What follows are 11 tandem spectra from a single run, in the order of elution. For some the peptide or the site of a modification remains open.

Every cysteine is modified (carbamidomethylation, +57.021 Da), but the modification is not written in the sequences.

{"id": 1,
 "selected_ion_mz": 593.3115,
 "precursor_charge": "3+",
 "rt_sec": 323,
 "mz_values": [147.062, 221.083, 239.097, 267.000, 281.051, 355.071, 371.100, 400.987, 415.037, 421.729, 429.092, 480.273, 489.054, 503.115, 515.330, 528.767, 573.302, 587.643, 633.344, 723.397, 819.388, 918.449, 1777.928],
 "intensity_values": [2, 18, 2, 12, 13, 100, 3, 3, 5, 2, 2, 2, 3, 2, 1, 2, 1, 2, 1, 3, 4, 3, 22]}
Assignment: GFRPHKHVDASGSINR (prob. 90%)
What each peak is:
m/z 421.729: b7-H2O^2
m/z 480.273: b8^2
m/z 573.302: b10^2
m/z 587.643: prec-NH3^3
m/z 633.344: y6
m/z 723.397: b6
m/z 819.388: y8
m/z 918.449: y9

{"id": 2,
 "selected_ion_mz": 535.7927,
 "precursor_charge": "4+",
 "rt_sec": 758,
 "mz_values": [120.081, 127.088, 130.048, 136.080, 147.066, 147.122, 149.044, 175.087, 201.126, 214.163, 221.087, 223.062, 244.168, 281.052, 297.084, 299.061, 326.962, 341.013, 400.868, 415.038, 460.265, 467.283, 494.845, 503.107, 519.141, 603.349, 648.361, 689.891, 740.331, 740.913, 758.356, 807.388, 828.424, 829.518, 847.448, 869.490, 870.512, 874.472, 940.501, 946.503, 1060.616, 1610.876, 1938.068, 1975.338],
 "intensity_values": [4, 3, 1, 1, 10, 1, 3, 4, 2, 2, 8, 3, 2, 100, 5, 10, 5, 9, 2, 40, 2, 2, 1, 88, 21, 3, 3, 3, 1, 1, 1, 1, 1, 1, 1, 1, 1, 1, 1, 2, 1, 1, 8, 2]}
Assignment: AMTVKESVYAQSITKKPMK (prob. 60%)
What each peak is:
m/z 175.087: a2
m/z 740.913: y13^2
m/z 828.424: b8-H2O
m/z 869.490: y15^2
m/z 874.472: b16-H2O^2
m/z 1060.616: y9
m/z 1938.068: y17

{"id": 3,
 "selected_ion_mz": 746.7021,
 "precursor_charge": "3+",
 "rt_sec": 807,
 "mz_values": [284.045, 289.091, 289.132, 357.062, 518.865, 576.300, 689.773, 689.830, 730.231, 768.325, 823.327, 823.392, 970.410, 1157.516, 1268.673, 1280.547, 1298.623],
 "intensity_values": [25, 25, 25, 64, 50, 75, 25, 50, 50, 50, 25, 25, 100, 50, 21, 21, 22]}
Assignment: ACGVSRPVIAASVTTNDASSM(+15.99)K (prob. 60%)
What each peak is:
m/z 289.091: b3
m/z 576.300: b12-H2O^2
m/z 768.325: y7
m/z 970.410: y9
m/z 1268.673: b13

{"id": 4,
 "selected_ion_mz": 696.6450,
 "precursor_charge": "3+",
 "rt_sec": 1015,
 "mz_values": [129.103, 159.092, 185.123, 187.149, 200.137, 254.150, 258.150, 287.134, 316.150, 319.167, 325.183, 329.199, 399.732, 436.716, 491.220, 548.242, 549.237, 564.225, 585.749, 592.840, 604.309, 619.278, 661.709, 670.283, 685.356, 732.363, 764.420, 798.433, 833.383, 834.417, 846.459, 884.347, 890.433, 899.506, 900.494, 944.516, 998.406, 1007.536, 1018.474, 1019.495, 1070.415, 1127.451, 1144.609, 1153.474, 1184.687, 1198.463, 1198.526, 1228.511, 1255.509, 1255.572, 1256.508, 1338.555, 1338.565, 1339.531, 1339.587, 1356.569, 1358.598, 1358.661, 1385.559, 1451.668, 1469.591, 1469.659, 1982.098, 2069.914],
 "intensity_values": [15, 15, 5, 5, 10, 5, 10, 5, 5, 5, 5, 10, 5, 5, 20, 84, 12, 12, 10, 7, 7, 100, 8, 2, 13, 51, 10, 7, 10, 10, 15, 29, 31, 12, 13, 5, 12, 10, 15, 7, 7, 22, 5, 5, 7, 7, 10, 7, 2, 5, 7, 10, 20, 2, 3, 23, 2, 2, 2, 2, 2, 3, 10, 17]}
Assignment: MDEVHGGSAWGAGTLAGGDGSR (prob. 90%)
What each peak is:
m/z 159.092: imm(W)
m/z 287.134: int. GAGT
m/z 319.167: y3
m/z 436.716: y10-H2O^2
m/z 491.220: y5
m/z 548.242: y6
m/z 564.225: b11^2
m/z 619.278: y7
m/z 732.363: y8
m/z 884.347: b9
m/z 890.433: y10
m/z 1018.474: y12
m/z 1070.415: b10
m/z 1127.451: b11
m/z 1255.509: b13
m/z 1338.555: b14-H2O
m/z 1356.569: b14
m/z 1469.659: b15

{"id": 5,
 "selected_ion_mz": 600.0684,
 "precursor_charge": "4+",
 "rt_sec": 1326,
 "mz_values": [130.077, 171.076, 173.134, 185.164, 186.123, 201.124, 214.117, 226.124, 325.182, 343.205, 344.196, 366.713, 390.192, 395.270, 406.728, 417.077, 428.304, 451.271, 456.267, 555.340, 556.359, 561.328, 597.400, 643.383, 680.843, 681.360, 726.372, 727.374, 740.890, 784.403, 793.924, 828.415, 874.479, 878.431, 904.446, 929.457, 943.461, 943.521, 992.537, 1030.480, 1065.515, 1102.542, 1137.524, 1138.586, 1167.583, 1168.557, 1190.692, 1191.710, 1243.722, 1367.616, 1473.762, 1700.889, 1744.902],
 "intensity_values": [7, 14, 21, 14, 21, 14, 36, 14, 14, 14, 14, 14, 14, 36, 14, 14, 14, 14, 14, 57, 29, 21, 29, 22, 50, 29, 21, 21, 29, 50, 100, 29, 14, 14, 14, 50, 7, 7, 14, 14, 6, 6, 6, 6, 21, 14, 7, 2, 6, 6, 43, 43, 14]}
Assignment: DKVIVSTSSSLLHTPVDLDNEK (prob. 90%)
What each peak is:
m/z 325.182: b3-H2O
m/z 390.192: y3
m/z 406.728: b8-H2O^2
m/z 555.340: b5
m/z 740.890: y13^2
m/z 784.403: y14^2
m/z 878.431: y16^2
m/z 929.457: y8
m/z 1167.583: y10

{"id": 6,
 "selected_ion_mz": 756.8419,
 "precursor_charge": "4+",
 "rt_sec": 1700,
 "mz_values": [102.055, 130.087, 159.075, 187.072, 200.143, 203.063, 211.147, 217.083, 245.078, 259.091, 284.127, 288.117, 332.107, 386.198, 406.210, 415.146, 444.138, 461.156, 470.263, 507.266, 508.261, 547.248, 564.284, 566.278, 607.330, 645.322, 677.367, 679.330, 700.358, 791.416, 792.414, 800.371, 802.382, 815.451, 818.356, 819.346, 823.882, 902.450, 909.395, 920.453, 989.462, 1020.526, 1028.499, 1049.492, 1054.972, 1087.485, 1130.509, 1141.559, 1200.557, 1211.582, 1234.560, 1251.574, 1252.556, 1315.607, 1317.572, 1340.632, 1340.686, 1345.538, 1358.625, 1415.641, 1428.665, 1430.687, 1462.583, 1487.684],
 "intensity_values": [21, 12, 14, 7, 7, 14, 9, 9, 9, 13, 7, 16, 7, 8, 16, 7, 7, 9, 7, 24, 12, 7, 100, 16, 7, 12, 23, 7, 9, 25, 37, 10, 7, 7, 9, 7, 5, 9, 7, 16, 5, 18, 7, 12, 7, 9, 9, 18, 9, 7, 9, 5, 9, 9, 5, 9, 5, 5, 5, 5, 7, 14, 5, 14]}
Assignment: TGEPLFSSHMLDLSEESDEENIGTCVK (prob. 99%)
What each peak is:
m/z 102.055: imm(E)
m/z 130.087: y1-NH3
m/z 159.075: b2
m/z 187.072: int. GE
m/z 217.083: int. SE
m/z 245.078: int. DE
m/z 259.091: int. EE
m/z 288.117: b3
m/z 332.107: int. ESD
m/z 406.210: y3
m/z 507.266: y4
m/z 547.248: y5-NH3
m/z 564.284: y5
m/z 645.322: b6
m/z 677.367: y6
m/z 791.416: y7
m/z 902.450: y8-H2O
m/z 920.453: y8
m/z 1049.492: y9
m/z 1087.485: b10
m/z 1200.557: b11
m/z 1251.574: y11
m/z 1315.607: b12
m/z 1428.665: b13

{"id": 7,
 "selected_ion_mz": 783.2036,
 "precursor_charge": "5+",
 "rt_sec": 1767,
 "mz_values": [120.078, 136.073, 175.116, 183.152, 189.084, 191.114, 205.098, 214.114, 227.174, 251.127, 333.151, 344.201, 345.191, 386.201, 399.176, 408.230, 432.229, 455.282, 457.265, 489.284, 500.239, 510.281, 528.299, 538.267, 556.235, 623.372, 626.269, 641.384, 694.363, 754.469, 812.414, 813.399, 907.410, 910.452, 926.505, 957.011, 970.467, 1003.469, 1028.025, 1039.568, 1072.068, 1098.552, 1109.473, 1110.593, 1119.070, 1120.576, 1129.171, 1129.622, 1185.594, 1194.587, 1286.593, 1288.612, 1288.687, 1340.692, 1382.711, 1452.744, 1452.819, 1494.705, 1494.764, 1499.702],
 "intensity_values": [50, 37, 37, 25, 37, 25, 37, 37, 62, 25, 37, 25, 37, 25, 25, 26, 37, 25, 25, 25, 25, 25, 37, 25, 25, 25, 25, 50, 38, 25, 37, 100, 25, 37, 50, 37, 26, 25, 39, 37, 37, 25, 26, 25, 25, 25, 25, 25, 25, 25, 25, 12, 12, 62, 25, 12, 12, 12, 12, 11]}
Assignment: AFNVTPDKWGVNVQTLSGSPANLQVYQALM(+15.99)KPHER (prob. 60%)
What each peak is:
m/z 120.078: imm(F)
m/z 136.073: imm(Y)
m/z 175.116: y1
m/z 191.114: a2
m/z 333.151: b3
m/z 432.229: b4
m/z 538.267: y4
m/z 694.363: y11^2
m/z 813.399: y6
m/z 926.505: y7
m/z 1028.025: y18^2
m/z 1098.552: b10-H2O
m/z 1119.070: y20-H2O^2
m/z 1340.692: y24-NH3^2
Likely interfering peptide: LLTEALIPEIDDPK [z=2] - b2 227.174, b4 457.265, b5 528.299, b6 641.384, b7 754.469, y9 1039.568

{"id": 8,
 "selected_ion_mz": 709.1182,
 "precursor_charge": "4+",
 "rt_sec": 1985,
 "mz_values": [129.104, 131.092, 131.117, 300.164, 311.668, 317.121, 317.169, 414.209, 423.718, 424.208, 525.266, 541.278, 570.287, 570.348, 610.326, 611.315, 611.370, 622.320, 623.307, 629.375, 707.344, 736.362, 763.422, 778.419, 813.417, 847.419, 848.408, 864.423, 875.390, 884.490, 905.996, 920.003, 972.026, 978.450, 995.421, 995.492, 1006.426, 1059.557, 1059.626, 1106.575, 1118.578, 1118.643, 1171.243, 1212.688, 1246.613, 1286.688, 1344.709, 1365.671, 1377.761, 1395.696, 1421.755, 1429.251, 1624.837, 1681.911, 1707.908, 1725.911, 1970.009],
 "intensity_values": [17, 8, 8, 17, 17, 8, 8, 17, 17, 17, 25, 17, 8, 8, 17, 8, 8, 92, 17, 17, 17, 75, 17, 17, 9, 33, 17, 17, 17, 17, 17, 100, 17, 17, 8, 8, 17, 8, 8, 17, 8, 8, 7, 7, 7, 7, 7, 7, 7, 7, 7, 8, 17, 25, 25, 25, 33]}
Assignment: RAGELTQEELERIVTIMQNPTNYK (prob. 90%)
What each peak is:
m/z 129.104: y1-H2O
m/z 414.209: b4
m/z 525.266: y4
m/z 610.326: b6-H2O
m/z 611.315: b6-NH3
m/z 622.320: y5
m/z 736.362: y6
m/z 864.423: y7
m/z 920.003: b16^2
m/z 1106.575: b19^2
m/z 1395.696: b12-NH3
m/z 1421.755: y12
m/z 1707.908: b15-H2O
m/z 1725.911: b15

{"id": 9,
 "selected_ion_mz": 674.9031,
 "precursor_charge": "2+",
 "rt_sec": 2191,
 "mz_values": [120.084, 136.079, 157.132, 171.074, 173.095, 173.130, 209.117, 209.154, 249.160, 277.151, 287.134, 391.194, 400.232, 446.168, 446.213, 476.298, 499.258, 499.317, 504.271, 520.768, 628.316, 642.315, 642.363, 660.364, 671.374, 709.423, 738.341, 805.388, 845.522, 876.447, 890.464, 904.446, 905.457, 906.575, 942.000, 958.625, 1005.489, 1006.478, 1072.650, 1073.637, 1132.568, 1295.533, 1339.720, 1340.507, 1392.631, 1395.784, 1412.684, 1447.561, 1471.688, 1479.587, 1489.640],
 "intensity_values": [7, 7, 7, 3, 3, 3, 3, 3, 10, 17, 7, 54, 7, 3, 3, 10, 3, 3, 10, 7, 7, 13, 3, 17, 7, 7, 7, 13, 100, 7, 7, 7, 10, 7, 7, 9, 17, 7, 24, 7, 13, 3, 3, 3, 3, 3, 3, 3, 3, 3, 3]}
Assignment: YLNIPIIFTVR (prob. 90%)
What each peak is:
m/z 120.084: imm(F)
m/z 136.079: imm(Y)
m/z 249.160: a2
m/z 277.151: b2
m/z 391.194: b3
m/z 845.522: y7
m/z 958.625: y8
m/z 1072.650: y9
Likely interfering peptide: RLNEEYVLDMIEEQLK [z=3] - b5 642.315, y7 890.464, b7 904.446, y8 1005.489

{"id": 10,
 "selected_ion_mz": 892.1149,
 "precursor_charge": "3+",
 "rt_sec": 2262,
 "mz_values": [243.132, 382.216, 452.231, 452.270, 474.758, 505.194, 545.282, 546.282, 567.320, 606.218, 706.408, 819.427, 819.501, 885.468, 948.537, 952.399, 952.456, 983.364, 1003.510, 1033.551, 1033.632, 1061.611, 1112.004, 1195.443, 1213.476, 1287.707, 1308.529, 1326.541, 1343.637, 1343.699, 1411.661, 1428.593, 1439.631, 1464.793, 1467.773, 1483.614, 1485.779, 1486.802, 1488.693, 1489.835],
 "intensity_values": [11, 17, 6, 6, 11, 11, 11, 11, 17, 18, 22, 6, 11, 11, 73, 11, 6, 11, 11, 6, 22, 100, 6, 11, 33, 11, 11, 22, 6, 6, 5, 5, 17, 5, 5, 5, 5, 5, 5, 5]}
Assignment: RGPAPLNLEIPEYDFTDDETLLVG (prob. 60%)
What each peak is:
m/z 382.216: b4
m/z 474.758: b9^2
m/z 505.194: int. PEYD
m/z 706.408: b7
m/z 948.537: b9
m/z 1061.611: b10
m/z 1287.707: b12

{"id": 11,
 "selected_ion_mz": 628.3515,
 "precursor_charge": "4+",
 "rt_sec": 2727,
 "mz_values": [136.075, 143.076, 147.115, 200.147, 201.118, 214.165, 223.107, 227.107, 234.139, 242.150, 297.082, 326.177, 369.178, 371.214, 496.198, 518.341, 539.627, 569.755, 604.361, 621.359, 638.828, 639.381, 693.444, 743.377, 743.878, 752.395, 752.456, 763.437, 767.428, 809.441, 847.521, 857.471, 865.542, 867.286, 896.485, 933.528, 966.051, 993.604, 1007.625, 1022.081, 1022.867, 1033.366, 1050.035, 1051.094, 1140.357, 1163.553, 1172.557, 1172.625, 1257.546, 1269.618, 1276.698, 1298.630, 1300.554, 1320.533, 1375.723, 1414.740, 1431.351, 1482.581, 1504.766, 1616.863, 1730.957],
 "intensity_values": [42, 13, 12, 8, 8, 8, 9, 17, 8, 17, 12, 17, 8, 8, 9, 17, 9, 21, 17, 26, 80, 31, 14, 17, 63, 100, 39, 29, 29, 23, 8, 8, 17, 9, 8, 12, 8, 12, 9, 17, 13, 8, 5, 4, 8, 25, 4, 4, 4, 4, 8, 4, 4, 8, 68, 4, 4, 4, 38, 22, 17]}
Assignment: AAPEVLTVLLQVLDDGRITSSQGK (prob. 90%)
What each peak is:
m/z 147.115: y1
m/z 242.150: int. LQ
m/z 369.178: b4
m/z 539.627: y15^3
m/z 638.828: y12^2
m/z 743.377: y14-H2O^2
m/z 743.878: y14-NH3^2
m/z 752.395: y14^2
m/z 763.437: b8-H2O
m/z 933.528: y9
m/z 1007.625: b10
m/z 1022.081: y19^2
m/z 1163.553: y11
m/z 1375.723: y13
m/z 1616.863: y15

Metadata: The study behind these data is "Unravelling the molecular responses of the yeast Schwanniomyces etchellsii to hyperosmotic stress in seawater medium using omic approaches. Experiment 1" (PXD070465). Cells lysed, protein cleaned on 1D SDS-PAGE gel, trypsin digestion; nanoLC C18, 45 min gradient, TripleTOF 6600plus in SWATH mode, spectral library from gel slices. Digested with trypsin. Spectra were acquired on TripleTOF 6600+.